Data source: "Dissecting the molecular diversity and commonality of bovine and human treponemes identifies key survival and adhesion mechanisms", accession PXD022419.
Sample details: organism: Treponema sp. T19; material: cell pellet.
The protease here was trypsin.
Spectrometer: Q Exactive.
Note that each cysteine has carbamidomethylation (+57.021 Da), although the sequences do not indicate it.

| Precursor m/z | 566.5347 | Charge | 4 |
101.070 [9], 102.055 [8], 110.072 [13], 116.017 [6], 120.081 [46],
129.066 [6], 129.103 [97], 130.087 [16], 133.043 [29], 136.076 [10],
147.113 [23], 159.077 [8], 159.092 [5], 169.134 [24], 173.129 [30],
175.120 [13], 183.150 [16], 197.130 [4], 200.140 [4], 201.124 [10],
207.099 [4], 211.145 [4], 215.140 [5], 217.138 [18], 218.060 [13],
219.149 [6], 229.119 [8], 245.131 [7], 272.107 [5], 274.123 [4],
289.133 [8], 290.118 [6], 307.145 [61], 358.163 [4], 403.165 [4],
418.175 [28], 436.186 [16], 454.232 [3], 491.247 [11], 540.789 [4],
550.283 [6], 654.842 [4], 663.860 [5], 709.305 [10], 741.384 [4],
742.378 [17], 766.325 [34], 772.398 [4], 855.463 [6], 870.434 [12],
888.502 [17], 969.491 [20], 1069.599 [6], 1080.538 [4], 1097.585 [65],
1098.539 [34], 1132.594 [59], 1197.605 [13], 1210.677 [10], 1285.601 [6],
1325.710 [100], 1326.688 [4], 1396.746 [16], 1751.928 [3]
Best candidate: KVENIVREEIDATGCLECK 99%
Modifications: only the fixed ones | Precursor error: +5.0 ppm | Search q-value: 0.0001 | Precursor neutral mass: 2262.110 Da
Matched peaks:
| m/z | ion |
|---|---|
| 102.055 | imm(E) |
| 129.103 | y1-H2O+ |
| 130.087 | y1-NH3+ |
| 133.043 | imm(C(cam)) |
| 147.113 | y1+ |
| 211.145 | b2-NH3+ |
| 289.133 | y2-H2O+ |
| 290.118 | y2-NH3+ |
| 307.145 | y2+ |
| 358.163 | int EID |
| 403.165 | int CLE |
| 418.175 | y3-H2O+ |
| 436.186 | y3+ |
| 454.232 | b4-NH3+ |
| 540.789 | b9-NH3++ |
| 654.842 | b11-NH3++ |
| 709.305 | y5+ |
| 766.325 | y6+ |
| 1210.677 | b10+ |
| 1325.710 | b11+ |
| 1396.746 | b12+ |